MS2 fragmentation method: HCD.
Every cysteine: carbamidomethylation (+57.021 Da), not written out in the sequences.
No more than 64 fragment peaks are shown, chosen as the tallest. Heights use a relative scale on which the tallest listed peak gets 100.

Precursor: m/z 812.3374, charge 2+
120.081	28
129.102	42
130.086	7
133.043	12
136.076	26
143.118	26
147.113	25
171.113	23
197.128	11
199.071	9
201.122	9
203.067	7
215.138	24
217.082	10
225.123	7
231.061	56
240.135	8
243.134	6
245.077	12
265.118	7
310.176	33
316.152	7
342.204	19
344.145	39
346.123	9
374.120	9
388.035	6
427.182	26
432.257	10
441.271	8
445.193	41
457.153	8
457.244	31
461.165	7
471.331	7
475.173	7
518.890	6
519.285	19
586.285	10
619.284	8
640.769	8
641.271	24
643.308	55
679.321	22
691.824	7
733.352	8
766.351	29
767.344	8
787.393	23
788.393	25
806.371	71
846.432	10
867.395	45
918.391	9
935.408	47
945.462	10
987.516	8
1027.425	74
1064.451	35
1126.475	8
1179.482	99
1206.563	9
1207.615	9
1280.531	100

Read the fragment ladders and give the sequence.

The precursor has m/z 812.3374 and charge 2+, which gives a neutral mass of 1622.660 Da.

Series: y; read from: C-terminus; start: water plus a proton (19.018):
y1 147.113: +128.095 = K
y2 310.176: +163.063 = Y
y3 457.244: +147.068 = F
y4 586.285: +129.041 = E
y5 643.308: +57.023 = G
y6 806.371: +163.063 = Y
y7 935.408: +129.037 = E
y8 1064.451: +129.043 = E
y9 1179.482: +115.031 = tentatively D
y10 1280.531: +101.049 = T
The whole peptide (MH+) lies 343.14 above the last y ion, matching a gap, not read here

Starting from a proton (1.007), the b series reads from the N-terminus:
b2 231.061: +230.054 = tentatively D + D
b3 344.145: +113.084 = L/I
b4 445.193: +101.048 = T

Reading, N- to C-terminus: (230.054 Da)LT(115.031 Da)EEYGEFYK (unresolved stretches are given as masses). I and L are not distinguished.

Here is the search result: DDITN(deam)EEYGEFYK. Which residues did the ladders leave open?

230.054: DD, 230.054 by calculation
115.031: N(deam), 115.027 by calculation
The peptide's calculated mass is 1622.662 Da.

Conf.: confident
Assigned peaks: immonium F = 120.081; y1-H2O = 129.102; y1-NH3 = 130.086; immonium Y = 136.076; y1 = 147.113; internal IT-H2O = 197.128; internal TN(deam)-H2O = 199.071; a2 = 203.067; internal IT = 215.138; internal TN(deam) = 217.082; b2 = 231.061; internal N(deam)E = 245.077; y2 = 310.176; a3 = 316.152; b3 = 344.145; internal TN(deam)E = 346.123; internal N(deam)EE = 374.120; b4-H2O = 427.182; b4 = 445.193; y3 = 457.244; y4 = 586.285; y10^2 = 640.769; y5 = 643.308; y6 = 806.371; y7-NH3 = 918.391; y7 = 935.408; y8 = 1064.451; y9 = 1179.482; y10 = 1280.531